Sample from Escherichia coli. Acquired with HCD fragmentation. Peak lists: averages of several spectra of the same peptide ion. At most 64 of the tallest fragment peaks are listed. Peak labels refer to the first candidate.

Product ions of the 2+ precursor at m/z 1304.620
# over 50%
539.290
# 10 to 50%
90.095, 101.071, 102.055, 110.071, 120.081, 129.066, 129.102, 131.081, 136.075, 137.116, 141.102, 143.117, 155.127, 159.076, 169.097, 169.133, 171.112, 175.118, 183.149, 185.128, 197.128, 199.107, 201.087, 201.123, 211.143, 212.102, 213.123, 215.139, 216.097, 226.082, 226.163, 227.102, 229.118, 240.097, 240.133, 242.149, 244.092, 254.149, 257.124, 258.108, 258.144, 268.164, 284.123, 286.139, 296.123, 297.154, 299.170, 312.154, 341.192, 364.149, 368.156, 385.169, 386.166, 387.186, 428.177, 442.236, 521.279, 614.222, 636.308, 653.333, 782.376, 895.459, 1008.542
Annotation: 159.076 b2 +SA | 258.144 b3 +V | 387.186 b4 +E | 201.123 y2-H2O | 240.133 b3-H2O | 131.081 a2 | 101.071 Q immonium | 102.055 E immonium | 136.075 Y immonium
Proposed sequence: SAVEQQMNELLAEYLLEN[Deamidated]PTDAK[Deamidated] (long shot, 20%); else SAVEQQMN[Deamidated]ELLAEYLLENPTDAK[Deamidated] (long shot, 15%); else SAVEQQ[Deamidated]MNELLAEYLLENPTDAK[Deamidated] (long shot, 10%); else SAVEQ[Deamidated]QMNELLAEYLLENPTDAK[Deamidated] (long shot, 10%)
Positional isomers that this scan does not fully resolve.